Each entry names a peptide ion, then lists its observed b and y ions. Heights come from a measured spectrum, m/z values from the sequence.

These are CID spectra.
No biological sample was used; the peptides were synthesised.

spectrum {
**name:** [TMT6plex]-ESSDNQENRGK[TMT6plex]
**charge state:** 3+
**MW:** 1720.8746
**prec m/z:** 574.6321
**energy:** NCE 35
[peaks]
352.2242 : 22 <y4++>
359.2128 : 5 <b1+>
376.2757 : 5 <y1+>
416.7455 : 2 <y5++>
433.2972 : 12 <y2+>
446.2448 : 4 <b2+>
480.7748 : 3 <y6++>
533.2769 : 6 <b3+>
537.7963 : 100 <y7++>
638.8258 : 2 <y9++>
645.2996 : 5 <b9++>
648.3038 : 43 <b4+>
673.8104 : 3 <b10++>
682.3418 : 18 <y10++>
703.4412 : 1 <y4+>
762.3467 : 5 <b5+>
890.4053 : 4 <b6+>
1019.4479 : 6 <b7+>
}

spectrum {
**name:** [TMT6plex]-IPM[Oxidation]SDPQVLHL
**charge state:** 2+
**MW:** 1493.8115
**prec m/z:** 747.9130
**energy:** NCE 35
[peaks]
269.1608 : 16 <y2+>
343.2543 : 22 <b1+>
382.2449 : 8 <y3+>
481.3133 : 3 <y4+>
576.7896 : 5 <y10++>
587.3424 : 1 <b3+>
674.3745 : 3 <b4+>
682.3657 : 60 <b10++>
706.4246 : 93 <y6+>
789.4014 : 100 <b5+>
1014.5128 : 8 <b7+>
1113.5812 : 17 <b8+>
1152.5718 : 20 <y10+>
1226.6653 : 40 <b9+>
}

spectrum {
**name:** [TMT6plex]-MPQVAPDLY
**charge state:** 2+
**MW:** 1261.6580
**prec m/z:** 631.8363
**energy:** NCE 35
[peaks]
295.1652 : 2 <y2+>
361.2107 : 3 <b1+>
507.2449 : 65 <y4+>
578.2820 : 17 <y5+>
586.3220 : 4 <b3+>
677.3505 : 2 <y6+>
685.3904 : 21 <b4+>
756.4276 : 100 <b5+>
902.4618 : 4 <y8+>
968.5073 : 13 <b7+>
1081.5913 : 3 <b8+>
}

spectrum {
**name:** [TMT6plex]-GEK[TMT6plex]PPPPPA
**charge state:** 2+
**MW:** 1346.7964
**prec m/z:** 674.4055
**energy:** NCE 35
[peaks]
284.1605 : 27 <y3+>
287.1917 : 2 <b1+>
381.2133 : 46 <y4+>
416.2343 : 12 <b2+>
435.7761 : 21 <b4++>
478.2660 : 21 <y5+>
484.3025 : 26 <b5++>
531.3133 : 1 <y8++>
532.8289 : 48 <b6++>
575.3188 : 53 <y6+>
581.3552 : 53 <b7++>
629.8817 : 26 <b8++>
773.4922 : 100 <b3+>
870.5449 : 24 <b4+>
932.5767 : 9 <y7+>
967.5977 : 7 <b5+>
1064.6505 : 6 <b6+>
}

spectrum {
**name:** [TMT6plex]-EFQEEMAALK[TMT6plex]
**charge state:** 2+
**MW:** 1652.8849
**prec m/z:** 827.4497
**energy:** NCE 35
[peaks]
359.2128 : 45 <b1+>
376.2757 : 80 <y1+>
489.3598 : 58 <y2+>
506.2812 : 34 <b2+>
560.3969 : 61 <y3+>
631.4340 : 56 <y4+>
634.3398 : 41 <b3+>
648.3470 : 3 <y9++>
762.4745 : 69 <y5+>
763.3824 : 78 <b4+>
891.5171 : 62 <y6+>
892.4250 : 100 <b5+>
1020.5597 : 43 <y7+>
1023.4655 : 53 <b6+>
1094.5026 : 68 <b7+>
1148.6183 : 30 <y8+>
1165.5397 : 83 <b8+>
1278.6238 : 53 <b9+>
1295.6866 : 57 <y9+>
}

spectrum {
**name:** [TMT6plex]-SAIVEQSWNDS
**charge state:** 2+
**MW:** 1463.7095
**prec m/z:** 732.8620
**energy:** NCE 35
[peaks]
317.2022 : 9 <b1+>
335.1198 : 16 <y3+>
388.2393 : 11 <b2+>
501.3234 : 48 <b3+>
521.1990 : 19 <y4+>
600.3918 : 94 <b4+>
608.2311 : 53 <y5+>
857.4930 : 100 <b6+>
865.3323 : 50 <y7+>
944.5250 : 42 <b7+>
964.4007 : 31 <y8+>
1077.4847 : 6 <y9+>
1130.6044 : 56 <b8+>
1148.5219 : 3 <y10+>
1244.6472 : 5 <b9+>
}

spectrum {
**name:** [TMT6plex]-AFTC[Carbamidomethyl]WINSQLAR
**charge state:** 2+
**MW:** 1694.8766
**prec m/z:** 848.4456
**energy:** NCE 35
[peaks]
246.1561 : 1 <y2+>
301.2073 : 51 <b1+>
344.6905 : 3 <y6++>
359.2401 : 7 <y3+>
401.2325 : 1 <y7++>
448.2757 : 56 <b2+>
487.2987 : 11 <y4+>
549.3234 : 33 <b3+>
574.3307 : 26 <y5+>
624.8113 : 2 <y10++>
688.3737 : 59 <y6+>
698.3455 : 3 <y11++>
709.3541 : 54 <b4+>
801.4577 : 50 <y7+>
895.4333 : 76 <b5+>
987.5370 : 53 <y8+>
1008.5175 : 84 <b6+>
1122.5604 : 39 <b7+>
1147.5677 : 65 <y9+>
1209.5924 : 21 <b8+>
1248.6154 : 87 <y10+>
1337.6510 : 23 <b9+>
1395.6838 : 100 <y11+>
1450.7350 : 18 <b10+>
1521.7721 : 38 <b11+>
}

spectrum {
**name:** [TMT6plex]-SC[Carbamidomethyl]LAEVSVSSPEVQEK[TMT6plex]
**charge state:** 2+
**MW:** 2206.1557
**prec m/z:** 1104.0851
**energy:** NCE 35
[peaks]
317.2022 : 1 <b1+>
376.2757 : 14 <y1+>
477.2329 : 14 <b2+>
505.3183 : 13 <y2+>
590.3170 : 20 <b3+>
616.3402 : 5 <y9++>
633.3769 : 26 <y3+>
661.3541 : 27 <b4+>
732.4453 : 19 <y4+>
790.3967 : 92 <b5+>
861.4879 : 11 <y5+>
889.4651 : 74 <b6+>
958.5406 : 100 <y6+>
976.4971 : 39 <b7+>
1045.5728 : 41 <y7+>
1075.5656 : 21 <b8+>
1132.6047 : 75 <y8+>
1162.5975 : 28 <b9+>
1231.6731 : 53 <y9+>
1249.6295 : 12 <b10+>
1318.7052 : 81 <y10+>
1417.7736 : 31 <y11+>
1475.7250 : 10 <b12+>
1546.8162 : 18 <y12+>
1574.7933 : 9 <b13+>
1617.8533 : 14 <y13+>
1702.8519 : 5 <b14+>
1730.9374 : 3 <y14+>
1831.8945 : 7 <b15+>
1890.9680 : 3 <y15+>
}

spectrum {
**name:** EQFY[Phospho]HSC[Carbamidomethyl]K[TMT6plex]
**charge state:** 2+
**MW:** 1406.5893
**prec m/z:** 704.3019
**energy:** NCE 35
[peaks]
258.1085 : 4 <b2+>
376.2757 : 31 <y1+>
380.7023 : 19 <y4++>
393.1364 : 1 <b5++>
405.1768 : 3 <b3+>
502.2171 : 29 <y5++>
516.6677 : 7 <b7++>
536.3064 : 32 <y2+>
575.7513 : 34 <y6++>
623.3384 : 100 <y3+>
639.7806 : 51 <y7++>
648.2065 : 10 <b4+>
760.3973 : 40 <y4+>
785.2654 : 11 <b5+>
872.2975 : 8 <b6+>
1003.4270 : 8 <y5+>
1032.3281 : 11 <b7+>
1150.4954 : 4 <y6+>
1278.5540 : 1 <y7+>
}

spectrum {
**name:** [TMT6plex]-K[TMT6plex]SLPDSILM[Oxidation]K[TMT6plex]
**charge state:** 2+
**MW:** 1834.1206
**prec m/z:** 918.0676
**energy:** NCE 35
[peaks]
376.2757 : 16 <y1+>
500.3156 : 5 <b5++>
523.3112 : 4 <y2+>
524.7991 : 1 <y7++>
543.8316 : 2 <b6++>
587.4281 : 27 <b1+>
600.3737 : 4 <b7++>
636.3952 : 6 <y3+>
656.9156 : 10 <b8++>
674.4601 : 15 <b2+>
730.4333 : 2 <b9++>
749.4792 : 1 <y4+>
787.5442 : 37 <b3+>
836.5113 : 45 <y5+>
884.5970 : 2 <b4+>
999.6239 : 100 <b5+>
1048.5909 : 22 <y7+>
1086.6559 : 5 <b6+>
1161.6750 : 4 <y8+>
1199.7400 : 13 <b7+>
1248.7070 : 11 <y9+>
1312.8241 : 17 <b8+>
1459.8595 : 4 <b9+>
}

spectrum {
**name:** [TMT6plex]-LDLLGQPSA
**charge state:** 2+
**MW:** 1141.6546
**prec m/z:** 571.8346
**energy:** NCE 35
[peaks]
274.1397 : 55 <y3+>
402.1983 : 1 <y4+>
458.2812 : 9 <b2+>
459.2198 : 6 <y5+>
684.4493 : 10 <b4+>
685.3879 : 4 <y7+>
741.4708 : 2 <b5+>
869.5294 : 100 <b6+>
}

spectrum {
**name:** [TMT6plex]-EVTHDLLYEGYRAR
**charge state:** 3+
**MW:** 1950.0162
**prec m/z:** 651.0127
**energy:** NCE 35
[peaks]
246.1561 : 2 <y2+>
311.6746 : 13 <y5++>
348.6975 : 3 <b4++>
359.2128 : 5 <b1+>
376.1959 : 7 <y6++>
402.2572 : 1 <y3+>
406.2110 : 67 <b5++>
457.7276 : 5 <y7++>
458.2812 : 5 <b2+>
462.7531 : 31 <b6++>
514.2696 : 5 <y8++>
519.2951 : 20 <b7++>
559.3289 : 7 <b3+>
565.3205 : 3 <y4+>
570.8116 : 100 <y9++>
600.8267 : 6 <b8++>
622.3420 : 9 <y5+>
628.3251 : 6 <y10++>
665.3480 : 3 <b9++>
693.8588 : 2 <b10++>
696.3878 : 5 <b4+>
747.3784 : 7 <y12++>
751.3846 : 6 <y6+>
775.3904 : 3 <b11++>
796.9126 : 5 <y13++>
811.4147 : 37 <b5+>
853.4410 : 14 <b12++>
888.9595 : 10 <b13++>
914.4479 : 7 <y7+>
924.4988 : 2 <b6+>
1027.5320 : 2 <y8+>
1037.5829 : 1 <b7+>
1140.6160 : 2 <y9+>
1329.6888 : 4 <b9+>
}

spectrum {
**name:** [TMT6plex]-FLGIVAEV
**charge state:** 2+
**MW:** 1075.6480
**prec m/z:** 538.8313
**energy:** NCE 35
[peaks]
247.1288 : 13 <y2+>
318.1660 : 17 <y3+>
377.2386 : 4 <b1+>
417.2344 : 26 <y4+>
490.3227 : 4 <b2+>
660.4282 : 61 <b4+>
759.4966 : 100 <b5+>
830.5338 : 65 <b6+>
959.5764 : 17 <b7+>
}